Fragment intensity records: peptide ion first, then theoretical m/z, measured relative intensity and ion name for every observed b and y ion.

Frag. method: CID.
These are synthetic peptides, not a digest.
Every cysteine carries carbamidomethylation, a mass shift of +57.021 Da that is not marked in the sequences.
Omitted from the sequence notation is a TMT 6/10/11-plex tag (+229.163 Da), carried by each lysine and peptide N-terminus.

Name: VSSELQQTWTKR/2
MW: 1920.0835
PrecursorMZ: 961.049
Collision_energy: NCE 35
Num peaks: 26
329.2386 19 b1
416.2707 18 b2
503.3027 16 b3
532.3768 11 y2
588.8380 4 y7 2+
632.3453 72 b4
633.4245 33 y3
645.3800 32 y8 2+
709.9013 9 y9 2+
745.4293 54 b5
753.4173 21 y10 2+
796.9333 26 y11 2+
819.5038 35 y4
873.4879 67 b6
920.5515 54 y5
1001.5465 42 b7
1048.6101 47 y6
1102.5941 33 b8
1176.6687 40 y7
1288.6735 9 b9
1289.7527 72 y8
1389.7212 11 b10
1418.7953 21 y9
1505.8274 33 y10
1592.8594 100 y11
1746.9790 49 b11

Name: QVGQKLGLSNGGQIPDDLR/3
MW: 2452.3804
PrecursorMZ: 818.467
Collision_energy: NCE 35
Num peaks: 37
288.2030 28 y2
358.2288 6 b1
403.2299 7 y3
457.2972 3 b2
500.3212 5 b5 2+
514.3187 2 b3
542.7727 3 y10 2+
556.8632 5 b6 2+
585.3740 11 b7 2+
586.2888 2 y11 2+
615.3097 12 y5
642.3773 19 b4
671.3415 2 y13 2+
685.4320 6 b9 2+
728.3937 4 y6
742.4535 12 b10 2+
770.9642 6 b11 2+
799.4749 7 b12 2+
856.4523 2 y7
863.5042 31 b13 2+
906.5125 6 y15 2+
913.4738 2 y8
920.0463 45 b14 2+
970.4952 5 y9
999.6351 12 b5
1026.0861 23 b16 2+
1048.5867 10 y18 2+
1083.5996 100 b17 2+
1084.5382 22 y10
1112.7192 7 b6
1140.1416 5 b18 2+
1169.7407 2 b7
1171.5702 6 y11
1282.8247 3 b8
1284.6543 2 y12
1341.6757 3 y13
1454.7598 1 y14

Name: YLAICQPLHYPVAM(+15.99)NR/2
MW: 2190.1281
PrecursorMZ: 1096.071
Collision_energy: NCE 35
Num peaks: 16
393.2336 40 b1
506.3176 40 b2
507.2344 20 y4
577.3547 100 b3
690.4388 80 b4
703.3556 60 y6
850.4694 40 b5
866.4189 60 y7
978.5280 100 b6
1003.4778 40 y8
1188.6648 40 b8
1213.6146 60 y10
1325.7238 80 b9
1488.7871 80 b10
1501.7039 40 y12
1685.8251 20 y14

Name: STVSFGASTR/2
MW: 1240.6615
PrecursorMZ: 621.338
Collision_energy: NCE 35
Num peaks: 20
175.1190 5 y1
246.1323 1 y5 2+
276.1666 8 y2
317.2022 25 b1
363.1987 9 y3
418.2499 37 b2
434.2358 4 y4
463.2405 2 y9 2+
491.2572 24 y5
517.3184 53 b3
604.3503 59 b4
638.3256 23 y6
725.3577 77 y7
751.4188 35 b5
808.4402 56 b6
824.4261 46 y8
879.4774 100 b7
925.4738 74 y9
966.5094 49 b8
1067.5570 29 b9